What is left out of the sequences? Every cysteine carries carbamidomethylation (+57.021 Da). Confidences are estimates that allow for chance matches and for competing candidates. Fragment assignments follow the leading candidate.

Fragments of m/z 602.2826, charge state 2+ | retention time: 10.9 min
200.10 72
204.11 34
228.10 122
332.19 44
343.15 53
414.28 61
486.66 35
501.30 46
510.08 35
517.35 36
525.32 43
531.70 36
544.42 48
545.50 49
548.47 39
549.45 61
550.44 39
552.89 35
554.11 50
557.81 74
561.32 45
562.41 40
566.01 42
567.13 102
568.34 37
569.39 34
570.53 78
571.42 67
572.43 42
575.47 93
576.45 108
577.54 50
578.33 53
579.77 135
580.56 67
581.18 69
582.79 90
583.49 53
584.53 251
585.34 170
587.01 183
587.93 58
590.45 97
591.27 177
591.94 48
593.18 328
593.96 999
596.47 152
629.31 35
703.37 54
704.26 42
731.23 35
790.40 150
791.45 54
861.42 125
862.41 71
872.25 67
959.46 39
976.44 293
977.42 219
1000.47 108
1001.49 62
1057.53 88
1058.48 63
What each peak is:
  204.11 y2 +GQ
  332.19 y4 +GA
  703.37 y7 +KEN
  790.40 y8 +S
  861.42 y9 +A
  976.44 y10 +D
  228.10 b2 +NL
  343.15 b3 +D
  414.28 b4 +A
  501.30 b5 +S
  629.31 b6 +K
  1000.47 b10
  1057.53 b11 +G
  959.46 y10-NH3
  200.10 a2
  593.18 precursor-H2O 2+
  791.45 y8 iso1
  862.41 y9 iso1
  977.42 y10 iso1
  1001.49 b10 iso1
  1058.48 b11 iso1
Proposed sequence: NLDASKENGAGQ (confident)
Modifications: none
Theoretical neutral mass: 1202.5527 Da
Intensity explained: 34%
Backbone bonds with an ion: 8 of 11
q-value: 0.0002
Order not fixed by the main ion series: N1-L2, E7-N8, G9-A10

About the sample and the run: Sample details: run type: standard; material: synthetic tryptic peptide pool. The measurements used Orbitrap Fusion ETD as the mass spectrometer and CID for fragmentation. Fragments were measured at unit resolution, so match them within 0.5 m/z. The peptides are synthetic standards.